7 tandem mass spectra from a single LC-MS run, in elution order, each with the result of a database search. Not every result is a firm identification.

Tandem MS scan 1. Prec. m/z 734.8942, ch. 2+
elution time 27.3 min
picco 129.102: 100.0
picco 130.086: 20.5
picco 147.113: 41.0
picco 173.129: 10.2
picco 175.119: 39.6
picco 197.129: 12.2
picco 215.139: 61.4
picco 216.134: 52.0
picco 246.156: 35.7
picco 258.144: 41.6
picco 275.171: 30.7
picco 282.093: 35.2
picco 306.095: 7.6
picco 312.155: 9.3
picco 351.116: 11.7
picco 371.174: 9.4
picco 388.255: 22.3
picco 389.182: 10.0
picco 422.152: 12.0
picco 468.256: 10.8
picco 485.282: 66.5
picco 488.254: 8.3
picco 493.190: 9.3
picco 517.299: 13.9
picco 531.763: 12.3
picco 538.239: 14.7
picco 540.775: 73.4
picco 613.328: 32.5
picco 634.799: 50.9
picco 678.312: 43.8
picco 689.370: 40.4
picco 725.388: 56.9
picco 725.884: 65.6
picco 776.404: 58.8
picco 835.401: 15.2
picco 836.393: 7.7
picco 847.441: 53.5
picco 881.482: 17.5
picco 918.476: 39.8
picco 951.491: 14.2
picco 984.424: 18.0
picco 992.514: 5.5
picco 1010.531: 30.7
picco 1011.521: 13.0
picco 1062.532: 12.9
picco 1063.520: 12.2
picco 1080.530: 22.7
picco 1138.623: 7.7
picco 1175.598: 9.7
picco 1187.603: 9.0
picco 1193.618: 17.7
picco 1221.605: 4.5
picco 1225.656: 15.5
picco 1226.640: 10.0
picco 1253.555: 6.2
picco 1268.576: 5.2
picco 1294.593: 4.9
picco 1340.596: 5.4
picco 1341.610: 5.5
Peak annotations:
ion	m/z
y1 +K	147.113
y2 +Q	275.171
y3 +I	388.255
y4 +E	517.299
y7 +LNH	881.482
y8 +E	1010.531
y9 +K	1138.623
y10 +S	1225.656
y10²⁺	613.328
b8	951.491
b9 +E	1080.530
b9²⁺	540.775
b10 +I	1193.618
y1-H2O	129.102
y1-NH3	130.086
y2-NH3	258.144
y8-H2O	992.514
b3-H2O	312.155
b9-H2O	1062.532
b9-NH3	1063.520
b9-H2O²⁺	531.763
b10-H2O	1175.598
a2	215.139
parent-H2O²⁺	725.388
parent-NH3²⁺	725.884
internal SK	216.134
First choice: ELSKELNHEIQK isolated at M+1 0.99
Calculated mass: 1466.7729 Da
Source protein: Lysine-specific demethylase 2B (Kdm2b, Q6P1G2)
Protein positions: 922-933

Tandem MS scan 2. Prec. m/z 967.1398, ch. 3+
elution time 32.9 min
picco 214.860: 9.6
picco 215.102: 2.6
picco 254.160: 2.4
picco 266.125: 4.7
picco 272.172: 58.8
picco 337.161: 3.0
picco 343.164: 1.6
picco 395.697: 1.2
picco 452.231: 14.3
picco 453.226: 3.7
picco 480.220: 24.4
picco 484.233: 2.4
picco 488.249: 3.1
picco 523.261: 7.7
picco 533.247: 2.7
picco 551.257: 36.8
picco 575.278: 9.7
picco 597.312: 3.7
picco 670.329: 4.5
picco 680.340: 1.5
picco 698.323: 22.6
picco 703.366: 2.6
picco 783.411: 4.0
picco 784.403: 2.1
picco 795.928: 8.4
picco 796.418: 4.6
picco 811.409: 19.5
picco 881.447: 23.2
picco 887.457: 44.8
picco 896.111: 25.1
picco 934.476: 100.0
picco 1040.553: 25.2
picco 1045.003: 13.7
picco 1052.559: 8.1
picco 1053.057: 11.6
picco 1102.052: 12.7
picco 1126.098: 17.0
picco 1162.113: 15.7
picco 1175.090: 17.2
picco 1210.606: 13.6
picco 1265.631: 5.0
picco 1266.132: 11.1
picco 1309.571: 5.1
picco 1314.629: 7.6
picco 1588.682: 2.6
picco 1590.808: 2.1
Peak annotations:
ion	m/z
y2 +PR	272.172
y4 +SE	488.249
y5 +S	575.278
y6 +K	703.366
y8 +PS	887.457
y12	1309.571
y19²⁺	1045.003
y21²⁺ +FL	1175.090
y22²⁺ +A	1210.606
b2 +VD	215.102
b4 +AG	343.164
b5 +H	480.220
b6 +A	551.257
b7 +F	698.323
b8 +L	811.409
b10 +TK	1040.553
b15²⁺	795.928
b25²⁺	1314.629
y2-H2O	254.160
y15-H3PO4²⁺	784.403
y17-H3PO4²⁺	881.447
y20-H3PO4²⁺	1052.559
y21-H3PO4²⁺	1126.098
b6-H2O	533.247
b25-H3PO4²⁺	1265.631
a6	523.261
a7	670.329
a8	783.411
parent-H3PO4³⁺	934.476
internal AGH	266.125
internal AGHA	337.161
y20-H3PO4²⁺ 13C	1053.057
b25-H3PO4²⁺ 13C	1266.132
First choice: VDAGHAFLTKPPAREPASS(ph)PSKSSEPR 0.90 or VDAGHAFLTKPPAREPAS(ph)SPSKSSEPR 0.05
Calculated mass: 2898.4025 Da
Precursor error: -1.7 ppm
Source protein: Nuclear receptor corepressor 2 (Ncor2, Q9WU42)
Protein positions: 1911-1937

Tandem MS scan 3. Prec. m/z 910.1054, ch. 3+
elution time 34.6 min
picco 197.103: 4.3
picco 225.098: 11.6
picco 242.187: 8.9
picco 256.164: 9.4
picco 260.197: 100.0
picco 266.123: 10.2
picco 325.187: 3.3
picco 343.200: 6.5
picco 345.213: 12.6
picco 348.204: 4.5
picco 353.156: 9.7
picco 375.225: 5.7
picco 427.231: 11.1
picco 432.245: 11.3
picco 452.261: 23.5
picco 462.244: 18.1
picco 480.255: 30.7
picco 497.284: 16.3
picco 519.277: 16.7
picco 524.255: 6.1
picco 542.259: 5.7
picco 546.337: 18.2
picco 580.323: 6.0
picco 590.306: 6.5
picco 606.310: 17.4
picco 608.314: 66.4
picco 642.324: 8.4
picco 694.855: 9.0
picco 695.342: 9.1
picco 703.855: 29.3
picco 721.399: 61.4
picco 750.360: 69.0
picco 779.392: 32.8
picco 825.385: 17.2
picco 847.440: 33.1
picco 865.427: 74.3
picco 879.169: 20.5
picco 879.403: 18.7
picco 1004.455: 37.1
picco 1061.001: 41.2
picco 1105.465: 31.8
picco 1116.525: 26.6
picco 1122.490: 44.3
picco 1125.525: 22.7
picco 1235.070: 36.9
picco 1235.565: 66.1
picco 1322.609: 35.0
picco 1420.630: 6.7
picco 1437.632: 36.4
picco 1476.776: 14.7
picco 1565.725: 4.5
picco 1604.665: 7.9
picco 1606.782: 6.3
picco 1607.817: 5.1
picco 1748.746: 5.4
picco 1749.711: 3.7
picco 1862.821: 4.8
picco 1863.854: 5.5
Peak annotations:
ion	m/z
y2 +LK	260.197
y3 +D	375.225
y4 +G	432.245
y5 +S	519.277
y6 +S	606.310
y8 +GS	750.360
y11 +QEN(deam)	1122.490
y12 +L	1235.565
y13 +S	1322.609
y14 +D	1437.632
y15 +K	1565.725
y18 +PSN	1863.854
y20²⁺ +GS	1004.455
y21²⁺ +L	1061.001
b3 +AAL	256.164
b4 +S	343.200
b5 +H	480.255
b6 +Q	608.314
b7 +L	721.399
b14²⁺	703.855
b25²⁺	1235.070
y2-H2O	242.187
y11-NH3	1105.465
y22-NH3²⁺	1116.525
b4-H2O	325.187
b5-H2O	462.244
b6-H2O	590.306
b9-H2O	847.440
b14-H2O²⁺	694.855
b14-NH3²⁺	695.342
a5	452.261
a6	580.323
internal SH-CO	197.103
internal SH	225.098
internal HQ	266.123
internal SHQ	353.156
internal PSNK	427.231
internal PSNKD	542.259
First choice: AALSHQLGSPSNKDSLQEN(deam)GSSSGDLK 0.98
Calculated mass: 2727.2947 Da
Precursor error: -0.1 ppm
Source protein: Sal-like protein 4 (Sall4, Q8BX22)
Protein positions: 114-140

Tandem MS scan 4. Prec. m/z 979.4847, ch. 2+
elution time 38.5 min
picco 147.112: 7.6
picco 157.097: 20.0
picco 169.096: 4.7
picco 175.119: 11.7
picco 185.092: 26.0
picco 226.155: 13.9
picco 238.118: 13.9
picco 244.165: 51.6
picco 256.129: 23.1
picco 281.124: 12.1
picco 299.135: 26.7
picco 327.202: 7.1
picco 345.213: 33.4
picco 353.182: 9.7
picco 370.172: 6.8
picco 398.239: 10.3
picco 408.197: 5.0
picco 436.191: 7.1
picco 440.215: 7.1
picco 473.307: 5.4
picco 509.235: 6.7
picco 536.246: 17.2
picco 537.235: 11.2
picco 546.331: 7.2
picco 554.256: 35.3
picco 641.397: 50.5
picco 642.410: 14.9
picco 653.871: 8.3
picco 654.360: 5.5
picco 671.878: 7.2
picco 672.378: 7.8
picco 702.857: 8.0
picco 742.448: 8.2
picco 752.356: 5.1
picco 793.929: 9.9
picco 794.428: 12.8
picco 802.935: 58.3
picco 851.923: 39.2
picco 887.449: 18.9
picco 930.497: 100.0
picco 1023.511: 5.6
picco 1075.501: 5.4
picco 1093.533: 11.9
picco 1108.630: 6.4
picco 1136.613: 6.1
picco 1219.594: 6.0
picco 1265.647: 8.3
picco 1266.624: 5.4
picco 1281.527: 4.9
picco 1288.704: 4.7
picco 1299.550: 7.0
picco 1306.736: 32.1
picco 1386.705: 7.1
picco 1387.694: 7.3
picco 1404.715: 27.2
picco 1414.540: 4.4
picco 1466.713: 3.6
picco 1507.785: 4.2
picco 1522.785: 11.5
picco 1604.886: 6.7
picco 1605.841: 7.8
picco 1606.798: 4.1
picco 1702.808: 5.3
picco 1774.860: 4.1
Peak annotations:
ion	m/z
y1 +K	147.112
y2 +P	244.165
y3 +T	345.213
y4 +K	473.307
y6 +PA	641.397
y7 +T	742.448
y10 +S(ph)PS	1093.533
y13 +PTL	1404.715
y13²⁺	702.857
y16²⁺ +PSN	851.923
y17²⁺ +A	887.449
b2 +SP	185.092
b3 +A	256.129
b4 +P	353.182
b5 +S	440.215
b6 +N	554.256
b8 +PT	752.356
y2-H2O	226.155
y3-H2O	327.202
y11-H3PO4	1108.630
y13-H3PO4	1306.736
y13-H2O	1386.705
y13-H3PO4²⁺	653.871
y16-H3PO4²⁺	802.935
b3-H2O	238.118
b6-H2O	536.246
b6-NH3	537.235
b13-H3PO4	1219.594
b13-H2O	1299.550
b15-H3PO4	1387.694
a2	157.097
parent-H3PO4²⁺	930.497
internal PA	169.096
internal PSN-H2O	281.124
internal PSN	299.135
internal APSN	370.172
internal TPAK	398.239
First choice: SPAPSNPTLS(ph)PSTPAKTPK 0.75 or SPAPSNPTLSPS(ph)TPAKTPK 0.20
Source protein: Myb-binding protein 1A (Mybbp1a, Q7TPV4)
Protein positions: 1244-1262

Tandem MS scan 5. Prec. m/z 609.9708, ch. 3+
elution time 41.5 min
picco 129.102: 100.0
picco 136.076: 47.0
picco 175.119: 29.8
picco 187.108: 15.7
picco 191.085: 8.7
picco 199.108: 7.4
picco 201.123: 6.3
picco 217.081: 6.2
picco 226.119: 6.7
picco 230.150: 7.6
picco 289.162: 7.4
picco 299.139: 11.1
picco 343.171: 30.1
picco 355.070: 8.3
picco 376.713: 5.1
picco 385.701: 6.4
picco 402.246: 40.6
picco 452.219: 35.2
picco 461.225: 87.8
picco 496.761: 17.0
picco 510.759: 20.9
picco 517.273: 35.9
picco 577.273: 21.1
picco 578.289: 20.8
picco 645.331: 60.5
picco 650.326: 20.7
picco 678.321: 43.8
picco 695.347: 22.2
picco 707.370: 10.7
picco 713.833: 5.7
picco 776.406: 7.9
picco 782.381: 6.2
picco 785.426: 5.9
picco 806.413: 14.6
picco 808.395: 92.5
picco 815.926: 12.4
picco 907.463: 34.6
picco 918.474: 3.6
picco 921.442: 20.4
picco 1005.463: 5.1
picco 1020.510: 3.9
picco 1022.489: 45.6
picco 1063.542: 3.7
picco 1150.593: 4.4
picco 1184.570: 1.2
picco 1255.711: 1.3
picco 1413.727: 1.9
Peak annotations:
ion	m/z
y1 +R	175.119
y2 +N	289.162
y3 +L	402.246
y4 +D	517.273
y5 +Q	645.331
y6 +Y	808.395
y7 +V	907.463
y8 +D	1022.489
y9 +K	1150.593
b3 +RAD	343.171
b5 +FS	577.273
b6 +T	678.321
b7 +K	806.413
b8 +D	921.442
b8²⁺	461.225
b9 +V	1020.510
b9²⁺	510.759
b12²⁺ +YQD	713.833
y8-NH3	1005.463
b8-H2O²⁺	452.219
a6	650.326
internal TK	230.150
Imm-Y	136.076
First choice: RADFSTKDVYQDLNR 0.75

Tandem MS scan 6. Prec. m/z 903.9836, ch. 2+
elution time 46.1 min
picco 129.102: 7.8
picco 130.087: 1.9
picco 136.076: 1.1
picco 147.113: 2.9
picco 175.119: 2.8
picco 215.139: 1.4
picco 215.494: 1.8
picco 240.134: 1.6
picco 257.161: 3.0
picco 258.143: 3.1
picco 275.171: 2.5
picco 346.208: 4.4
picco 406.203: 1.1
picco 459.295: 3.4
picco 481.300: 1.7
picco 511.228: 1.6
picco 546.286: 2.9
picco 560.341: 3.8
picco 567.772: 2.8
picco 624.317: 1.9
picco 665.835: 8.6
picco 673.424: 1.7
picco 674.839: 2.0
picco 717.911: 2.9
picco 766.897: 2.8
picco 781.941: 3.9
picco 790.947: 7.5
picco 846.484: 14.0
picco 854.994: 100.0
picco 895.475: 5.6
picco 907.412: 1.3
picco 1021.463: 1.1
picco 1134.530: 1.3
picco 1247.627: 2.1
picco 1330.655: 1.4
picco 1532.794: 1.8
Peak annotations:
ion	m/z
y1 +K	147.113
y2 +Q	275.171
y3 +A	346.208
y4 +L	459.295
y5 +T	560.341
y6 +L	673.424
b7	907.412
b8 +N	1021.463
b8²⁺	511.228
b9 +L	1134.530
b9²⁺	567.772
b10 +L	1247.627
b10²⁺	624.317
b11²⁺ +T	674.839
b13 +LA	1532.794
b13²⁺	766.897
y1-H2O	129.102
y1-NH3	130.087
y2-H2O	257.161
y2-NH3	258.143
b4-H3PO4	481.300
b11-H2O	1330.655
b11-H2O²⁺	665.835
b13-H3PO4²⁺	717.911
b14-H3PO4²⁺	781.941
parent-H3PO4²⁺	854.994
parent-NH3²⁺	895.475
internal LT	215.139
First choice: RRVS(ph)QEANLLTLAQK 0.95
Calculated mass: 1805.9513 Da
Precursor error: +0.7 ppm
Source protein: Mitotic deacetylase associated SANT domain protein (Mideas, E9Q2I4)
Protein positions: 453-467

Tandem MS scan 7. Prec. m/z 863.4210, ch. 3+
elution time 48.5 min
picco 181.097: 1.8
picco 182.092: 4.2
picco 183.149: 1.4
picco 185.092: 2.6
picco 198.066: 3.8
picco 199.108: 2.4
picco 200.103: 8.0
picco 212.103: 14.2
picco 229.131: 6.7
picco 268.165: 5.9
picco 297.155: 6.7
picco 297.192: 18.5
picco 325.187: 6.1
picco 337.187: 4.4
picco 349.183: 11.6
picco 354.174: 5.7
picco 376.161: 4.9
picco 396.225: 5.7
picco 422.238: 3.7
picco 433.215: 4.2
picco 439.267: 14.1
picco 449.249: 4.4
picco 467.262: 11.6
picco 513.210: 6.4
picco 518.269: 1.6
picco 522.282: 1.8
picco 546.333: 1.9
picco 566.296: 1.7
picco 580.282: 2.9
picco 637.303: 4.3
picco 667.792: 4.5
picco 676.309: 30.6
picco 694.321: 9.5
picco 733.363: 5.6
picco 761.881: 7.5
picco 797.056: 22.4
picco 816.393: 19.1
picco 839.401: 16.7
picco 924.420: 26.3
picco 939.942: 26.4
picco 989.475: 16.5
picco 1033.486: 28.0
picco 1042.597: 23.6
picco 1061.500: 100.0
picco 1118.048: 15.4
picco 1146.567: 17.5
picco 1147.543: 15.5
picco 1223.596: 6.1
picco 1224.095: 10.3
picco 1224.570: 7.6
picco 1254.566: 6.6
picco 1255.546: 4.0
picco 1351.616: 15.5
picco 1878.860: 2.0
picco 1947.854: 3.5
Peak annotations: no ion series assigned
First choice: unknown

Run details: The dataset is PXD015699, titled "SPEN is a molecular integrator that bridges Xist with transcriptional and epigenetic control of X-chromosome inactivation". The biological material was derived from Mus musculus. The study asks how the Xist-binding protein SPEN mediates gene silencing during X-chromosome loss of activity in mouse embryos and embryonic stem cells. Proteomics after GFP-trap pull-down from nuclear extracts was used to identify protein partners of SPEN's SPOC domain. Peptides were produced with trypsin as the protease. The spectra come from Q Exactive HF-X, and fragmentation was by HCD.